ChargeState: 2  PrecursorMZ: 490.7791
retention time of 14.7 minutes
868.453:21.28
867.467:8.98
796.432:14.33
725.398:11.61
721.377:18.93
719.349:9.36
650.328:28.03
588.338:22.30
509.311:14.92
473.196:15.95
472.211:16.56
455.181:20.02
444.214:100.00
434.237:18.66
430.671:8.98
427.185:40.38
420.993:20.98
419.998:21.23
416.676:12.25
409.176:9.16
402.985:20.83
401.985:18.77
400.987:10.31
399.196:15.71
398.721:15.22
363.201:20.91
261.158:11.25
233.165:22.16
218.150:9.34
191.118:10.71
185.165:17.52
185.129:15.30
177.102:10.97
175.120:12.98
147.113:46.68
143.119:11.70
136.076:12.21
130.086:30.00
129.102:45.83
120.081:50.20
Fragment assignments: 129.102: y1-H2O; 130.086: y1-NH3; 147.113: y1; 185.129: b2; 218.150: y2; 363.201: y7++; 398.721: y8++; 434.237: y9++; 588.338: y6; 650.328: b7; 725.398: y7; 796.432: y8; 867.467: y9
Candidate: IAAHAADLAK, 99%
Modified residues: none; Elemental formula: C43H73N13O13; Calculated mass: 979.5451 Da; Intensity explained: 34%; Backbone bonds with an ion: 7 of 9; Precursor neutral mass: 979.544 Da

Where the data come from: Digestion of the proteins employed trypsin. Fragmentation was carried out by HCD, with LTQ Orbitrap Elite as the instrument.